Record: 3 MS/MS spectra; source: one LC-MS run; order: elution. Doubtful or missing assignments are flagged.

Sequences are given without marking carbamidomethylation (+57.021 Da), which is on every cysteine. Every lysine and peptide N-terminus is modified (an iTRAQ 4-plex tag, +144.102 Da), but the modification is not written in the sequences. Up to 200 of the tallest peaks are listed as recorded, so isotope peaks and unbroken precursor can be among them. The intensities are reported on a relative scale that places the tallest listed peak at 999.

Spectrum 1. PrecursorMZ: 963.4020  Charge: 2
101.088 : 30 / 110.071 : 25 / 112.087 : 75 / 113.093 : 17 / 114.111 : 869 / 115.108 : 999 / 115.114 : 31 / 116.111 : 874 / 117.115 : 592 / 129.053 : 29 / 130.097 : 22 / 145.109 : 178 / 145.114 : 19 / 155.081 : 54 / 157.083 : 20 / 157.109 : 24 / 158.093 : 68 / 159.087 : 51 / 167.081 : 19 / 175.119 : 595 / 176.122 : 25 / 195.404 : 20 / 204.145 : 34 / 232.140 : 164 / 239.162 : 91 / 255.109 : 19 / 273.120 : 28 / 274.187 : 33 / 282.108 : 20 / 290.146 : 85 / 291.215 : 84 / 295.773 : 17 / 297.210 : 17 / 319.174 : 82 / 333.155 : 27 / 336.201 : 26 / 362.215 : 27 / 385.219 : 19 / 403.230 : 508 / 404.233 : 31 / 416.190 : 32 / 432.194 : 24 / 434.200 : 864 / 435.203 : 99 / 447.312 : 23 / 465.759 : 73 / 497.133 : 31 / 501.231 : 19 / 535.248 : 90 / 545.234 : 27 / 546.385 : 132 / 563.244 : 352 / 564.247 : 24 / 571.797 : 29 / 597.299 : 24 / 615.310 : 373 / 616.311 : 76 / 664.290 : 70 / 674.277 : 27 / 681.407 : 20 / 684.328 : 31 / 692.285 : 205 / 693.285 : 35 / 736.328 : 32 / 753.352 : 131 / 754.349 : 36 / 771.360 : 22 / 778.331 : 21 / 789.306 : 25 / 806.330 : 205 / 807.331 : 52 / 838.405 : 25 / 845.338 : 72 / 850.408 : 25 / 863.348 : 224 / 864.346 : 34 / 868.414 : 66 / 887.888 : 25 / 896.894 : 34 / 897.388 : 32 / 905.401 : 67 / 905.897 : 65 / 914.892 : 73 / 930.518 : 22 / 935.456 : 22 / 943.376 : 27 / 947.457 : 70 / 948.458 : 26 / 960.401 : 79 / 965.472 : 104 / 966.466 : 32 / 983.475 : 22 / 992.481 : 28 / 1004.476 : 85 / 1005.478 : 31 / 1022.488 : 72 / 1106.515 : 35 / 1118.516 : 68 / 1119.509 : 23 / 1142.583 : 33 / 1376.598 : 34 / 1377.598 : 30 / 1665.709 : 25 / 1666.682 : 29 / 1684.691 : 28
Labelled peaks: 112.09 R-17 immonium, 114.11 tag reporter, 115.11 tag reporter, 115.11 tag reporter, 116.11 tag reporter, 117.12 tag reporter, 145.11 cleaved tag, 155.08 int. GP, 157.11 y1-18, 158.09 y1-17, 175.12 y1, 176.12 y1 iso1, 204.15 a1, 232.14 b1, 273.12 y2-17, 290.15 y2, 319.17 b2, 385.22 y3-18, 403.23 y3, 404.23 y3 iso1, 416.19 b3-18, 434.20 b3, 435.20 b3 iso1, 501.23 y4-17, 535.25 a4, 545.23 b4-18, 563.24 b4, 564.25 b4 iso1, 597.30 y5-18, 615.31 y5, 616.31 y5 iso1, 664.29 a5, 674.28 b5-18, 684.33 y6-98, 692.29 b5, 693.29 b5 iso1, 771.36 y7-98, 778.33 a6, 789.31 b6-17, 806.33 b6, 807.33 b6 iso1, 845.34 b7-18, 863.35 b7, 864.35 b7 iso1, 868.41 y8-98, 943.38 b8-17, 960.40 b8, 965.47 y9-98, 1022.49 y10-98
Sequence: SSDEENGPPSS(+79.97)PDLDR
Chance of being right: 0.95

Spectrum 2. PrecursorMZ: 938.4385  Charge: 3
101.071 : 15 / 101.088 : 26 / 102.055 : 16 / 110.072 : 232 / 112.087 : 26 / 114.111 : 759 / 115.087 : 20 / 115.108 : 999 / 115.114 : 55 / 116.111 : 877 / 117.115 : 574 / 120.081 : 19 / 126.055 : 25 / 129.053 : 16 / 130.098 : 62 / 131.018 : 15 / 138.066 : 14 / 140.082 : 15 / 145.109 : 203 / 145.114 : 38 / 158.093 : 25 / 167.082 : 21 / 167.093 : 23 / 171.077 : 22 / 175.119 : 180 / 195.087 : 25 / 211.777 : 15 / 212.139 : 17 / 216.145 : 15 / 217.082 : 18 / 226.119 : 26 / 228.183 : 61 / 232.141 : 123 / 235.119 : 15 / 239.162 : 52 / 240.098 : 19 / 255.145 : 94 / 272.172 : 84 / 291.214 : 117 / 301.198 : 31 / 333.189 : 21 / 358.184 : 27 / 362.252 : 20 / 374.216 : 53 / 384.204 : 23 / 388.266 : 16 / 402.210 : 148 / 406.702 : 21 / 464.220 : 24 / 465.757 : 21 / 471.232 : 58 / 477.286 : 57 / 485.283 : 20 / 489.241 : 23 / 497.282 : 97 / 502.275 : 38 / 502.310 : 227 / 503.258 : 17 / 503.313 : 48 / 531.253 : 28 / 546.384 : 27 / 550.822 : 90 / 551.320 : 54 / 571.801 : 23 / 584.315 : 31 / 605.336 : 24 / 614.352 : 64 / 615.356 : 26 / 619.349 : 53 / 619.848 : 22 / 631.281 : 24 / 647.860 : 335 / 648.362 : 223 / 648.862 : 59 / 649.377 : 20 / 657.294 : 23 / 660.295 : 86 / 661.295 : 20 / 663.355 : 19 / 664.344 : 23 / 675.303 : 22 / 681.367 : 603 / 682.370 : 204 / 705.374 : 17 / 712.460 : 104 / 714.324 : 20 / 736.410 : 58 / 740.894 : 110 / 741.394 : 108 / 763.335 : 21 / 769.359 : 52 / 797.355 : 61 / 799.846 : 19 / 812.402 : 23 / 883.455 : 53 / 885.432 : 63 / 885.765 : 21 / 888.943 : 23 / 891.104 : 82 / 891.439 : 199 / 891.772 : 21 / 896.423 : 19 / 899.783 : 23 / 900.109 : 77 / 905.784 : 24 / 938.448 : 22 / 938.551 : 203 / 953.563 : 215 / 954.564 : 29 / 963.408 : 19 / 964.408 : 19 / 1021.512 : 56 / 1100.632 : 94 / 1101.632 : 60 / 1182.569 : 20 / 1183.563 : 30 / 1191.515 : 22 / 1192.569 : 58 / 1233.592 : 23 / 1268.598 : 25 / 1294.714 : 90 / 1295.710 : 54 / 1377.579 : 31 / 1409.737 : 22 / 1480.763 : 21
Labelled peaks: 101.07 Q immonium, 102.06 E immonium, 110.07 H immonium, 112.09 R-17 immonium, 114.11 tag reporter, 115.11 tag reporter, 115.11 tag reporter, 116.11 tag reporter, 117.12 tag reporter, 120.08 F immonium, 145.11 cleaved tag, 158.09 y1-17, 167.09 int. GH-28, 175.12 y1, 195.09 int. GH, 226.12 int. PQ, 232.14 b1, 255.15 y2-17, 272.17 y2, 333.19 b2, 402.21 b3-98, 477.29 y7^2, 489.24 b4-98, 497.28 y4, 550.82 y8^2, 551.32 y8^2 iso1, 584.32 y5, 614.35 int. GHFK, 615.36 int. GHFK iso1, 619.35 y9^2, 619.85 y9^2 iso1, 647.86 y10^2, 648.36 y10^2 iso1, 648.86 y10^2 iso2, 663.36 y6-18, 664.34 y6-17, 675.30 b6-98, 681.37 y6, 682.37 y6 iso1, 705.37 y11^2, 740.89 y12^2, 741.39 y12^2 iso1, 883.46 y15^2, 905.78 parent-98^3, 953.56 y7, 954.56 y7 iso1, 1100.63 y8, 1101.63 y8 iso1, 1294.71 y10, 1295.71 y10 iso1, 1409.74 y11
Sequence: STS(+79.97)SGETSSGLDADGHFKPSPQPR
Chance of being right: 0.60
Close rivals: STSS(+79.97)GETSSGLDADGHFKPSPQPR - 0.15; STSSGET(+79.97)SSGLDADGHFKPSPQPR - 0.10; STSSGETS(+79.97)SGLDADGHFKPSPQPR - 0.05

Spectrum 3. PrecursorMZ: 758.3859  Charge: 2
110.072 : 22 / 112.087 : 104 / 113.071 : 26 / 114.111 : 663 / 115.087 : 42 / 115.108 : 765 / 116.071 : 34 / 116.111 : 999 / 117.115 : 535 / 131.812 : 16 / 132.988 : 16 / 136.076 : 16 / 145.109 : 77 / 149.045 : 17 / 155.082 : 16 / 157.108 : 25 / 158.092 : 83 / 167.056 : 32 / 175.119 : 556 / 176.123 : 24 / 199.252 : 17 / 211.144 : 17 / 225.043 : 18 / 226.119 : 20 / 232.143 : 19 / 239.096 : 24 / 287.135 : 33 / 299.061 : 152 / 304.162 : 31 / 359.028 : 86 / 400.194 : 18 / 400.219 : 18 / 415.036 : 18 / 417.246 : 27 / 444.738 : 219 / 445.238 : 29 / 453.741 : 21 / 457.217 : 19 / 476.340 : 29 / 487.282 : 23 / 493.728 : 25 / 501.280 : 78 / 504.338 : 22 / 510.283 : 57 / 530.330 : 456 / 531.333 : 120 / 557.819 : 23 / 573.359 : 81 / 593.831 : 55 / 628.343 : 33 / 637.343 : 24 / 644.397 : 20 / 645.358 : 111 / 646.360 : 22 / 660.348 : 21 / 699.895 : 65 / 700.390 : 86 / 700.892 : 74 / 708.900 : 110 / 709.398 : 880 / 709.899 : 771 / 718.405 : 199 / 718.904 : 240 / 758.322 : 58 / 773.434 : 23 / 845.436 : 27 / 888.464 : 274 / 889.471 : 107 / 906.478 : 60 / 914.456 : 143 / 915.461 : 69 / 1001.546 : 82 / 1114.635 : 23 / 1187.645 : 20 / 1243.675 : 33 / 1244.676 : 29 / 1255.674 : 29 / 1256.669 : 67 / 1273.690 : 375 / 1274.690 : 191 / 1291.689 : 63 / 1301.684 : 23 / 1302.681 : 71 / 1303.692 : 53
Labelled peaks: 112.09 R-17 immonium, 114.11 tag reporter, 115.11 tag reporter, 116.11 tag reporter, 117.12 tag reporter, 145.11 cleaved tag, 157.11 y1-18, 158.09 y1-17, 175.12 y1, 176.12 y1 iso1, 232.14 b1, 287.14 y2-17, 304.16 y2, 400.22 y3-17, 417.25 y3, 444.74 b6-98^2, 445.24 b6-98^2 iso1, 476.34 a2, 493.73 b6^2, 501.28 b7-98^2, 504.34 b2, 530.33 y4, 531.33 y4 iso1, 557.82 b8-98^2, 573.36 b3-98, 593.83 y9-98^2, 644.40 b4-98, 645.36 y5, 646.36 y5 iso1, 709.40 parent-98^2, 709.90 parent-98^2 iso1, 773.43 b5-98, 845.44 y7, 888.46 b6-98, 889.47 b6-98 iso1, 914.46 y8-98, 915.46 y8-98 iso1, 1001.55 b7-98, 1114.64 b8-98, 1243.68 b9-98, 1244.68 b9-98 iso1
Sequence: SKS(+79.97)AEDLLER
Chance of being right: 0.99

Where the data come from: Material from Mus musculus was analysed. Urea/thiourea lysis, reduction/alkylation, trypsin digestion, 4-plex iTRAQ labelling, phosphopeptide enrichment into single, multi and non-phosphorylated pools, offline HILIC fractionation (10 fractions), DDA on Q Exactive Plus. Sample conditions: material: primary astrocytes; extract: singly phosphorylated peptides; fraction: 2. The enzyme used for digestion was trypsin.